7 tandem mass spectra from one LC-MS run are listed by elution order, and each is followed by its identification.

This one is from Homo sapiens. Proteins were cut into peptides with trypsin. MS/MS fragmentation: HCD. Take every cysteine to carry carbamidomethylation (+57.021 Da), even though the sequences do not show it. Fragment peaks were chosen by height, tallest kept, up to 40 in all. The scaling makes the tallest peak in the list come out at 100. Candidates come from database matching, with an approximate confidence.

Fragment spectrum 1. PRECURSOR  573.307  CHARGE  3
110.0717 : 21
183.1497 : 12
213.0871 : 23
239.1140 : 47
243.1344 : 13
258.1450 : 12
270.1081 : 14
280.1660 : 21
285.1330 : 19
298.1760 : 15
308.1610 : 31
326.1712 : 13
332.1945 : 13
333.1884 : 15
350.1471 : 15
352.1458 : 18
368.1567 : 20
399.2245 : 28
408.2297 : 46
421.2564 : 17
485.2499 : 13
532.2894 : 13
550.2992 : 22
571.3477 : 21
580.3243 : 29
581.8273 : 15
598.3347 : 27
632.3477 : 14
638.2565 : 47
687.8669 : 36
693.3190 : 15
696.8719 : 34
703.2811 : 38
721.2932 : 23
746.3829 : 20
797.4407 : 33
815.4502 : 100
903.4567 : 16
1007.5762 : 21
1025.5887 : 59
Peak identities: {"y7": 815.4502, "y7^2": 408.2297, "y9": 1025.5887, "y10^2": 581.8273, "y11^2": 632.3477, "y12^2": 696.8719, "b2": 213.0871, "b3": 326.1712, "b6": 693.3190, "b8": 903.4567, "y2-18": 258.1450, "y5-18": 571.3477, "y7-18": 797.4407, "y7-18^2": 399.2245, "y9-18": 1007.5762, "y12-18^2": 687.8669, "b3-18": 308.1610, "a3": 298.1760, "internal TH": 239.1140, "internal IE": 243.1344, "internal ETH-18": 350.1471, "internal ETH": 368.1567, "H immonium": 110.0717}
Suggested sequence: (-17.03)-QTIETHPIPESLIEK
How sure: 90%
Alternatives: -

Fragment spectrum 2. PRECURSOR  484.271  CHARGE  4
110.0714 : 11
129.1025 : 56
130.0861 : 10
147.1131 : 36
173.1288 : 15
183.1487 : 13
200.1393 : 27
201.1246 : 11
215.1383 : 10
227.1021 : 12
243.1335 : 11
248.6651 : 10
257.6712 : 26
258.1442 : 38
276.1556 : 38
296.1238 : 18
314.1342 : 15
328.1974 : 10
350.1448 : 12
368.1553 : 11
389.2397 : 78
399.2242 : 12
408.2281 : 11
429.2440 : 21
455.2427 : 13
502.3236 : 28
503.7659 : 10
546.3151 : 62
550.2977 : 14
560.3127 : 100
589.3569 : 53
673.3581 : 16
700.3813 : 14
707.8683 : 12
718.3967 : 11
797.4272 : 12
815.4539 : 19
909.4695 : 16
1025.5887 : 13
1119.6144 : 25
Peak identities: {"y1": 147.1131, "y2": 276.1556, "y3": 389.2397, "y4": 502.3236, "y5": 589.3569, "y6": 718.3967, "y7": 815.4539, "y7^2": 408.2281, "y9": 1025.5887, "b2": 200.1393, "b3": 328.1974, "b4": 429.2440, "b8": 909.4695, "b8^2": 455.2427, "b9^2": 503.7659, "b10": 1119.6144, "b10^2": 560.3127, "b12^2": 673.3581, "y1-18": 129.1025, "y1-17": 130.0861, "y2-18": 258.1442, "y6-18": 700.3813, "y7-18^2": 399.2242, "b13-18^2": 707.8683, "internal SL-28": 173.1288, "internal SL": 201.1246, "internal TI": 215.1383, "internal PE": 227.1021, "internal IE": 243.1335, "internal PES-18": 296.1238, "internal PES": 314.1342, "internal ETH-18": 350.1448, "internal ETH": 368.1553, "H immonium": 110.0714}
Suggested sequence: AKQTIETHPIPESLIEK
How sure: 99%
Alternatives: -

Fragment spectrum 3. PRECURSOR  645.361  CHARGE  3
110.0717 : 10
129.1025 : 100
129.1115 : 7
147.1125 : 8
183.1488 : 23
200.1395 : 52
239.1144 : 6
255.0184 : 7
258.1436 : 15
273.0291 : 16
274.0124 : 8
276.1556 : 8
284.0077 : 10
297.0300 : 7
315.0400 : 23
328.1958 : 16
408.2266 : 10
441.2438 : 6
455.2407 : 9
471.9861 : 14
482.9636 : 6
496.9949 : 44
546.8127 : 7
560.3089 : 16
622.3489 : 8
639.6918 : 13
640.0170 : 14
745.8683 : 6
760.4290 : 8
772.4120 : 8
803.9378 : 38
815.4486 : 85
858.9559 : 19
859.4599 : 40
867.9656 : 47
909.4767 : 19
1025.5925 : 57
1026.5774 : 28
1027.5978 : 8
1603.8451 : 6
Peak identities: {"y1": 147.1125, "y2": 276.1556, "y7": 815.4486, "y7^2": 408.2266, "y9": 1025.5925, "y14^2": 803.9378, "y15^2": 867.9656, "b2": 200.1395, "b3": 328.1958, "b7": 772.4120, "b8": 909.4767, "b8^2": 455.2407, "b10^2": 560.3089, "y1-18": 129.1025, "y2-18": 258.1436, "y15-18^2": 858.9559, "y15-17^2": 859.4599, "precursor-17^3": 639.6918, "internal TH": 239.1144, "H immonium": 110.0717}
Suggested sequence: AKQTIETHPIPESLIEK
How sure: 90%
Alternatives: -

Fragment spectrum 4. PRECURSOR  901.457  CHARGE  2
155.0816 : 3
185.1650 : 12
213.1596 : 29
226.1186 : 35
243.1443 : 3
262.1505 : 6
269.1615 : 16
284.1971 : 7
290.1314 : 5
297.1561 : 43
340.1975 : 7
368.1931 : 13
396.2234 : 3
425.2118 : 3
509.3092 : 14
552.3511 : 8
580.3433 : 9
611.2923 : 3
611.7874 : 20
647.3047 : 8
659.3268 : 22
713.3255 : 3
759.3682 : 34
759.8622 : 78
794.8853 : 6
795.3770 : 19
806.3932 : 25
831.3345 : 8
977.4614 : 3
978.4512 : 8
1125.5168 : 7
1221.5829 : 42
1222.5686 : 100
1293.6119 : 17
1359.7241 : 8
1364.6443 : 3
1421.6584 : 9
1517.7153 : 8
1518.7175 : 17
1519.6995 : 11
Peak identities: {"y2": 262.1505, "y3": 425.2118, "y5": 659.3268, "y6": 806.3932, "y8": 978.4512, "y9": 1125.5168, "y10": 1222.5686, "y10^2": 611.7874, "y11": 1293.6119, "y11^2": 647.3047, "y12": 1364.6443, "y13": 1421.6584, "y14": 1518.7175, "y14^2": 759.8622, "y15^2": 795.3770, "b2": 213.1596, "b3": 284.1971, "b6": 509.3092, "b7": 580.3433, "a2": 185.1650, "a7": 552.3511, "internal PG": 155.0816, "internal APG": 226.1186, "internal APGA": 297.1561}
Suggested sequence: VLAPGAAPFGN(+0.98)FPHYSR
How sure: 99%
Alternatives: -

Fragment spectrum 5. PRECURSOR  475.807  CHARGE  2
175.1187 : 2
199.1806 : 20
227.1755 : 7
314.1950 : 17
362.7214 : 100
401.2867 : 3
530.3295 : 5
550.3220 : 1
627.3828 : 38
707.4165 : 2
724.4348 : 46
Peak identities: {"y1": 175.1187, "y3": 401.2867, "y4": 530.3295, "y5": 627.3828, "y5^2": 314.1950, "y6": 724.4348, "y6^2": 362.7214, "b2": 227.1755, "b5": 550.3220, "a2": 199.1806}
Suggested sequence: LLPPELLR
How sure: 99%
Alternatives: -

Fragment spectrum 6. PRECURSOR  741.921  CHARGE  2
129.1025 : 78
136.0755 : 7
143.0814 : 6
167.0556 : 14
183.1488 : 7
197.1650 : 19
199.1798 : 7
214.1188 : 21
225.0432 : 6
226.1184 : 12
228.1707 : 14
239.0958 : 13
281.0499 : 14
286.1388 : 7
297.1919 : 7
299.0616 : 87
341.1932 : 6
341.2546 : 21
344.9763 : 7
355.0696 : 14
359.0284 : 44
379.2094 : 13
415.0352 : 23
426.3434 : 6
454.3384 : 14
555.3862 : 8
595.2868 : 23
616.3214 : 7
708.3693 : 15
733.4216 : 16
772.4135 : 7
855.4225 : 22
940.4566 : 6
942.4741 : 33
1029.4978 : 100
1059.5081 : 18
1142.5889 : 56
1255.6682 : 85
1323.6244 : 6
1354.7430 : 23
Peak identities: {"y3": 379.2094, "y5": 595.2868, "y6": 708.3693, "y8": 942.4741, "y9": 1029.4978, "y10": 1142.5889, "y11": 1255.6682, "y12": 1354.7430, "b2": 228.1707, "b3": 341.2546, "b4": 454.3384, "a4": 426.3434}
Suggested sequence: KVLLSSFLSQ(+0.98)FGR
How sure: 99%
Alternatives: -

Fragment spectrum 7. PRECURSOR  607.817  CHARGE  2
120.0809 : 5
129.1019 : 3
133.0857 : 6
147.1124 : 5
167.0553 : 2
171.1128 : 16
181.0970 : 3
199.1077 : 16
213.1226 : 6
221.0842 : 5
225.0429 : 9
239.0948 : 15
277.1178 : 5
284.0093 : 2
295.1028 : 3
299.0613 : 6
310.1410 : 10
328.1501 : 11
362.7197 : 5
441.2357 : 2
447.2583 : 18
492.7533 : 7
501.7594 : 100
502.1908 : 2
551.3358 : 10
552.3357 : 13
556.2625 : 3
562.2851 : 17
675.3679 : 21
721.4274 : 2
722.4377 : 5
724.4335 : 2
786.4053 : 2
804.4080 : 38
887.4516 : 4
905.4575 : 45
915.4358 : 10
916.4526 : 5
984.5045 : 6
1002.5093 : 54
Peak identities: {"y1": 147.1124, "y5": 447.2583, "y6": 562.2851, "y7": 675.3679, "y8": 804.4080, "y9": 905.4575, "y10": 1002.5093, "y10^2": 501.7594, "b2": 213.1226, "y1-18": 129.1019, "y8-18": 786.4053, "y9-18": 887.4516, "y10-18": 984.5045, "y10-18^2": 492.7533, "internal PT-28": 171.1128, "internal PT-18": 181.0970, "internal PT": 199.1077, "internal PTE-18": 310.1410, "internal PTE": 328.1501, "internal PTEL": 441.2357, "internal PTELD": 556.2625}
Suggested sequence: (+42.01)-AVPTELDGGSVK
How sure: 99%
Alternatives: -